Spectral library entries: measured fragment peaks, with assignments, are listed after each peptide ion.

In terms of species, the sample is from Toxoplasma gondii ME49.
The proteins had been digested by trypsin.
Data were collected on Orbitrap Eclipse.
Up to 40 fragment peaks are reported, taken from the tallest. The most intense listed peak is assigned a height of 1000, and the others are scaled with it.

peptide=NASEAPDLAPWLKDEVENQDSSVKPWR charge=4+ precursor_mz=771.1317
141.066 113 / 158.092 427 [a2] / 175.119 78 [y1] / 186.087 399 [b2]
213.087 227 [internal PD] / 217.082 204 [internal SE] / 255.109 151 [b3-H2O] / 270.108 78 [internal ASE-H2O]
284.137 105 / 288.120 149 [internal ASE] / 326.172 273 [internal PDL] / 384.153 84 [b4-H2O]
397.211 304 [internal APDL] / 430.245 99 [y7 2+] / 458.253 392 [y3] / 468.248 77
586.348 137 [y4] / 653.332 76 / 738.375 233 [y18 3+] / 762.385 116
799.746 78 [y20 3+] / 859.480 242 [y7] / 864.772 91 / 870.440 462 [y22 3+]
894.119 132 [y23 3+] / 908.948 167 [y15 2+] / 965.487 142 [y16 2+] / 974.510 218 [y8]
1098.063 86 / 1098.545 185 [y18-NH3 2+] / 1102.567 78 [y9] / 1107.055 1000 [y18 2+]
1142.574 227 [y19 2+] / 1199.121 73 [y20 2+] / 1199.615 121 [y20 2+ iso1] / 1216.613 133 [y10]
1256.631 85 [y21 2+] / 1305.156 171 [y22 2+] / 1345.654 115 [y11] / 1354.622 77
P(correct): 99%

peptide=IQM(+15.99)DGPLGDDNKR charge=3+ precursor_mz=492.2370
110.071 220 / 120.081 90 / 129.101 265 / 136.075 140
147.113 111 / 175.119 330 [y1] / 195.076 119 / 225.099 96
242.150 107 [b2] / 244.166 101 / 352.675 91 [y6 2+] / 368.236 551
377.212 175 / 417.259 155 [y3] / 448.538 148 / 457.739 223 [y8 2+]
482.308 106 / 486.249 325 [y9 2+] / 495.182 111 / 496.788 237
521.218 101 / 532.285 204 [y4] / 543.762 160 [y10 2+] / 561.233 135 [b5]
565.318 283 / 585.282 126 [y11-CH4SO 2+] / 615.841 192 / 617.282 89 [y11 2+]
647.315 125 [y5] / 672.315 93 / 672.793 134 [y12-NH3 2+] / 682.266 145
704.333 1000 [y6] / 740.289 107 / 742.348 376 / 817.423 244 [y7]
841.406 186 / 914.467 117 [y8] / 971.492 141 [y9] / 1105.480 126
P(correct): 99%

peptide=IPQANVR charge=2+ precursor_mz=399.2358
72.081 46 [V immonium] / 84.044 19 [Q-NH3 immonium] / 84.080 42 / 86.096 402 [L/I immonium]
98.060 29 / 101.071 20 [Q immonium] / 110.071 31 / 115.086 104
120.080 66 / 129.102 71 / 136.075 21 / 155.081 17
158.092 36 [y1-NH3] / 159.113 41 / 175.119 148 [y1] / 183.149 67 [a2]
186.124 20 / 187.108 18 / 198.124 88 [internal PQ-CO] / 201.123 20
211.144 41 [b2] / 226.119 197 [internal PQ] / 257.161 20 [y2-NH3] / 274.188 24 [y2]
285.161 88 / 297.120 24 / 297.156 32 [internal PQA] / 334.180 314 [y6-NH3 2+]
342.693 933 [y6 2+] / 371.204 35 [y3-NH3] / 388.230 68 [y3] / 411.198 24 [internal PQAN]
442.240 31 [y4-NH3] / 459.267 708 [y4] / 510.266 22 [internal PQANV] / 569.316 73
570.299 234 [y5-NH3] / 587.325 1000 [y5] / 667.352 28 [y6-NH3] / 684.378 534 [y6]
P(correct): 99%

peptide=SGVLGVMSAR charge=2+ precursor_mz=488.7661
84.044 57 / 84.081 153 / 86.096 539 [L/I immonium] / 101.071 34
102.055 58 / 104.053 43 [M immonium] / 110.071 134 / 120.081 177
129.102 177 / 130.086 48 / 136.076 75 / 145.061 52 [b2]
147.113 82 / 155.118 51 / 159.091 35 / 175.119 204 [y1]
183.113 58 / 185.164 45 / 199.108 74 / 200.139 322
201.098 50 / 201.123 36 / 212.103 67 / 215.139 32
217.136 54 / 244.130 347 [b3] / 248.159 31 / 316.163 34 [y3-NH3]
333.189 64 [y3] / 375.172 115 [internal GVMS] / 464.229 246 [y4] / 538.241 39
563.298 154 [y5] / 620.318 1000 [y6] / 631.357 47 / 652.284 88
716.388 37 / 721.342 40 / 733.402 692 [y7] / 749.336 414
P(correct): 99%